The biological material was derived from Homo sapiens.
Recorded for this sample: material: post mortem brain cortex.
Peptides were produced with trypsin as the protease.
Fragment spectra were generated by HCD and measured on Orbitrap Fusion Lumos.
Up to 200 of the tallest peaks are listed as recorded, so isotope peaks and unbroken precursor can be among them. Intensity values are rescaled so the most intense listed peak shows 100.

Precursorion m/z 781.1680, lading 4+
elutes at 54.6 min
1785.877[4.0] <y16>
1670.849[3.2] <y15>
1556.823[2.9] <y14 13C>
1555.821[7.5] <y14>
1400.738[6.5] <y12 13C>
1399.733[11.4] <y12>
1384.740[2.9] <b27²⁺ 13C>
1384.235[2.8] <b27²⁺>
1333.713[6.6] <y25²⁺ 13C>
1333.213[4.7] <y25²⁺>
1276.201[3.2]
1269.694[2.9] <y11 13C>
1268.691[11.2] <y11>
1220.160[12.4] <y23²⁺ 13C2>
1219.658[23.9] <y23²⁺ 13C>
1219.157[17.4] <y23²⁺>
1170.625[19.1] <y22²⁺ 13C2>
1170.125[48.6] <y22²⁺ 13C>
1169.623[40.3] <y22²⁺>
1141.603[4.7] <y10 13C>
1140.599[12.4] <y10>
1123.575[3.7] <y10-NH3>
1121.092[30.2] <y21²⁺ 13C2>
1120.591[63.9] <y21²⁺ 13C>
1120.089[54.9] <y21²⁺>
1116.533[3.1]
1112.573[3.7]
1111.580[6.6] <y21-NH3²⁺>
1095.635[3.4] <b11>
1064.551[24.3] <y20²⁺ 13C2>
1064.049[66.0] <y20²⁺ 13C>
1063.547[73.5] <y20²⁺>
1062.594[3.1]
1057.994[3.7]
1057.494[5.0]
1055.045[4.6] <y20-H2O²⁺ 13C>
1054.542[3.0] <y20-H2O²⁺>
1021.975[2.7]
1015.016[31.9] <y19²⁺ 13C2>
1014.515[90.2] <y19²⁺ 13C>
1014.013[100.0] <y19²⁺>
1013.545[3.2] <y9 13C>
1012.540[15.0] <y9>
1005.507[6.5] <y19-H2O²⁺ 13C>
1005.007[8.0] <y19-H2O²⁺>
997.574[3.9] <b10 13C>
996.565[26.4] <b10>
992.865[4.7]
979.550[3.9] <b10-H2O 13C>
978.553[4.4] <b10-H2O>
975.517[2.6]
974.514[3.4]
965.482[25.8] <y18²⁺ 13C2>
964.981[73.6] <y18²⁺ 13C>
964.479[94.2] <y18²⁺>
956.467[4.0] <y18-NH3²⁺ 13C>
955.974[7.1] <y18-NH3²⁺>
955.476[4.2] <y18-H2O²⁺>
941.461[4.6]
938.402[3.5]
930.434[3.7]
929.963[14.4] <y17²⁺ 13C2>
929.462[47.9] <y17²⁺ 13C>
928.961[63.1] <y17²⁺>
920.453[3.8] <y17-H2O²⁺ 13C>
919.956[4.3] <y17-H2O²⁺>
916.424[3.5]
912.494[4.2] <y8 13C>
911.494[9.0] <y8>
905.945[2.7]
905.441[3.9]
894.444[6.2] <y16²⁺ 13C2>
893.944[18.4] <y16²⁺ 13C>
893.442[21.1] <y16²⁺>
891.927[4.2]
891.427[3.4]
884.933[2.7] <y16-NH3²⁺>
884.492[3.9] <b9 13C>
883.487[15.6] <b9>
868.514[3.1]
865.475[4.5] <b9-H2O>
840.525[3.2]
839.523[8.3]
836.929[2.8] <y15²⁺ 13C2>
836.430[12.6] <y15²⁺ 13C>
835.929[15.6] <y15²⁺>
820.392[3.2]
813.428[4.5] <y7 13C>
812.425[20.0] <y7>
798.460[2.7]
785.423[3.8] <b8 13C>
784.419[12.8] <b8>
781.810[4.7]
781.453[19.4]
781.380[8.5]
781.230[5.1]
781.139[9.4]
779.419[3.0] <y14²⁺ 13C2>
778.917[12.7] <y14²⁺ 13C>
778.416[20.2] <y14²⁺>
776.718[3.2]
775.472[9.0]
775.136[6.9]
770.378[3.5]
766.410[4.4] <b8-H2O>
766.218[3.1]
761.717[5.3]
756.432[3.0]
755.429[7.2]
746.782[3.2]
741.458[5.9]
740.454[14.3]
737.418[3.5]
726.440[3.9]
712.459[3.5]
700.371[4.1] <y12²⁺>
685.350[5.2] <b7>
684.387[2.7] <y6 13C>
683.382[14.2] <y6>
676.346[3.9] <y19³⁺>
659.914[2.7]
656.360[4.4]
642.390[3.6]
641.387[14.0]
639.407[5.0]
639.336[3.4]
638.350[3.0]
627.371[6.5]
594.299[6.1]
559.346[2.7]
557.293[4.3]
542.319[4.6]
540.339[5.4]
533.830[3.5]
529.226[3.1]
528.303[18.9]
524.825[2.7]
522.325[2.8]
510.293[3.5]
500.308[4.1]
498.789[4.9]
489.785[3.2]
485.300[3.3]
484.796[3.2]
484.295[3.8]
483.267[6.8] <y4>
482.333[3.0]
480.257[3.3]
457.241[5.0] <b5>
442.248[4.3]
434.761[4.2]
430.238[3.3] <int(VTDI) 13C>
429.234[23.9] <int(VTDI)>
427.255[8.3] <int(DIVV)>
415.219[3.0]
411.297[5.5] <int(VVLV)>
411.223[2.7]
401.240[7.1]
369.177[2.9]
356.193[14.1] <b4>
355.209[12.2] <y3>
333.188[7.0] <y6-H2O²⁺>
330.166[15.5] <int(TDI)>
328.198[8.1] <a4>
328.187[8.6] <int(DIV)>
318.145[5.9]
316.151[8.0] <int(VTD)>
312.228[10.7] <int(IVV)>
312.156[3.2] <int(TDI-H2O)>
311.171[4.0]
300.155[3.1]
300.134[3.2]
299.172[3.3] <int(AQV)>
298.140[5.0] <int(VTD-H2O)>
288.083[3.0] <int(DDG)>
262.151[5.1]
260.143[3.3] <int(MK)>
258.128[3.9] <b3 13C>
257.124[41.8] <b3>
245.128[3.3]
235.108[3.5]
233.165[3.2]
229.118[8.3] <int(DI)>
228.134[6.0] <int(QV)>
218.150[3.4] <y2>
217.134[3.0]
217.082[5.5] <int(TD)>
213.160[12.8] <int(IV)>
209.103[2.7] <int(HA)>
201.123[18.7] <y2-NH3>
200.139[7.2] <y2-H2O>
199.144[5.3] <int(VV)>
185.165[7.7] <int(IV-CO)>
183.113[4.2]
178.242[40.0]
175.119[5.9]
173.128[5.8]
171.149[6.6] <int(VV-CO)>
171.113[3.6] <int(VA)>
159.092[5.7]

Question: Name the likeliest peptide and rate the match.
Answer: {"GAQVTDIVVLVVAADDGVMKQTVESIQHAK": "secure"}

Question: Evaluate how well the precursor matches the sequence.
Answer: Using the theoretical m/z of 781.1695, one obtains an error of -1.9 ppm.

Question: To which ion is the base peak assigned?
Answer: mz=1014.013; ion=y19²⁺; description=the last 19 residues (VAADDGVMKQTVESIQHAK), charge 2+

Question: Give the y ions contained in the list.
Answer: y2, y3, y4, y6, y7, y8, y9, y10, y11, y12, y14, y15, y16, y17, y18, y19, y20, y21, y22, y23 and y25.

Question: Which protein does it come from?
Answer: Translation initiation factor IF-2, mitochondrial (MTIF2, P46199), residues 248 to 277.